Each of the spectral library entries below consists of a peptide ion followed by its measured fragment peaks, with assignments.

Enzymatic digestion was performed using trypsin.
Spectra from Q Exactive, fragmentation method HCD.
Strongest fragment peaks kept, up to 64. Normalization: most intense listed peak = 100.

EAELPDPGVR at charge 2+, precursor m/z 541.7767
84.045	12.7 [immonium E-H2O]
84.081	5.3
86.097	62.9 [immonium L/I]
87.056	2.6
96.772	3.7
101.071	14.4
102.055	13.5 [a1]
110.071	3.9
120.081	3.0
127.086	3.5 [internal-PG-CO]
129.065	3.4
129.102	3.8
130.049	5.1
136.075	3.6
147.112	3.9
155.081	5.9 [internal-PG]
157.133	3.1
158.092	2.5 [y1-NH3]
159.091	2.4
171.112	2.8
173.091	11.2 [a2]
175.118	14.7 [y1]
183.076	15.6 [b2-H2O]
183.112	2.5
185.091	3.1 [internal-PD-CO]
197.127	4.4
200.102	2.9
201.086	14.3 [b2]
213.085	5.1 [internal-PD]
215.138	3.6 [internal-EL-CO]
243.133	6.6 [internal-EL]
244.625	4.4
246.090	5.5
257.123	2.5
284.123	6.0
288.201	5.9
299.649	3.6
312.117	22.3 [b3-H2O]
320.673	14.0 [y6(2+)]
325.691	2.8
330.128	24.5 [b3]
377.214	3.3 [y7(2+)]
379.201	4.7
397.205	2.9
428.259	100.0 [y4]
442.229	2.7
488.244	26.4
511.785	2.9
532.274	2.5
553.271	3.3
565.283	2.9
599.276	4.1
616.302	6.5
640.338	50.1 [y6]
667.307	3.5
678.368	2.8
705.375	2.9
735.375	2.6
744.359	7.7
749.400	3.5
753.420	6.6 [y7]
796.376	3.7
882.471	4.8 [y8]
968.419	3.8
Match confidence: 99%

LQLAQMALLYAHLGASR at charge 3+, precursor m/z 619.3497
129.102	12.5
131.118	41.4
136.075	35.5 [immonium Y]
143.117	21.2
147.112	6.9
157.133	24.7 [internal-LA-CO]
173.091	10.8
173.128	8.4
175.118	29.8 [y1]
178.053	8.0
185.128	23.3 [internal-LA]
192.999	6.3
200.102	10.4 [internal-AQ]
201.121	16.8
210.024	64.1
212.020	12.7
214.154	7.4 [a2]
225.123	26.0 [b2-NH3]
226.118	7.4
227.174	8.1 [internal-LL]
228.035	31.3
230.031	6.4
242.149	100.0 [b2]
272.172	7.3
284.125	6.0
288.204	5.6
313.186	23.0 [internal-QLA]
320.678	5.7 [y6(2+)]
331.140	8.2 [internal-AQM]
355.229	11.8 [b3]
355.265	11.4
356.265	37.9
375.148	8.4
390.207	23.6 [y4]
399.203	6.0
426.270	5.7 [b4]
428.258	6.1
503.290	13.0 [y5]
531.287	8.4
547.283	7.2
550.808	8.9 [y10(2+)]
555.258	5.8
555.342	6.6
586.329	22.3 [y11(2+)]
601.306	6.3
602.291	23.3
603.274	6.7
628.348	7.0
640.346	28.8 [y6]
651.849	22.7 [y12(2+)]
706.874	11.7 [y13-H2O(2+)]
707.374	23.4 [y13-NH3(2+)]
711.387	51.4 [y7]
715.882	11.3 [y13(2+)]
751.399	31.7 [y14(2+)]
787.415	9.3
807.940	46.4 [y15(2+)]
862.472	41.3
874.451	77.2 [y8]
987.531	43.8 [y9]
1065.554	7.0
1100.616	28.1 [y10]
1171.648	20.1 [y11]
1302.690	6.2 [y12]
Match confidence: 90%